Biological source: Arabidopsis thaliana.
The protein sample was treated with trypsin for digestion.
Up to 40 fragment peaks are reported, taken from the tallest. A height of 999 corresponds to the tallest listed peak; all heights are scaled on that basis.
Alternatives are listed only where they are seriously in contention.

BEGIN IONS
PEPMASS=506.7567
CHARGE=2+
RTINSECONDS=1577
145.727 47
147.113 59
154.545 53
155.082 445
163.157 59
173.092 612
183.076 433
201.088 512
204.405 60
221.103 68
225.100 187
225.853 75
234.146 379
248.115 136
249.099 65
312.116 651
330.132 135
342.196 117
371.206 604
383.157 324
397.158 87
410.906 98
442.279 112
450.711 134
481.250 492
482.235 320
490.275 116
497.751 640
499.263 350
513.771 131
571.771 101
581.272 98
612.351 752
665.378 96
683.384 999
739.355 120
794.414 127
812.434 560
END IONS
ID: EAEALQHSK
How sure: 0.99
Elemental formula: C42H69N13O16; Calculated monoisotopic mass: 1011.4985 Da; Error: +0.3 ppm; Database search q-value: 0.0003; Observed mass: 1011.499 Da; Order not shown by the fragments: E1-A2
Ions assigned: 683.384 (y6), 612.351 (y5), 312.116 (b3-H2O), 497.751 (precursor-H2O^2+), 173.092 (a2), 371.206 (y3), 812.434 (y7), 201.088 (b2), 481.250 (y4-H2O), 183.076 (b2-H2O), 234.146 (y2), 499.263 (y4), 383.157 (b4-H2O), 482.235 (y4-NH3), 225.100 (int HS), 330.132 (b3), 794.414 (y7-H2O), 342.196 (y6^2+), 665.378 (y6-H2O), 147.113 (y1)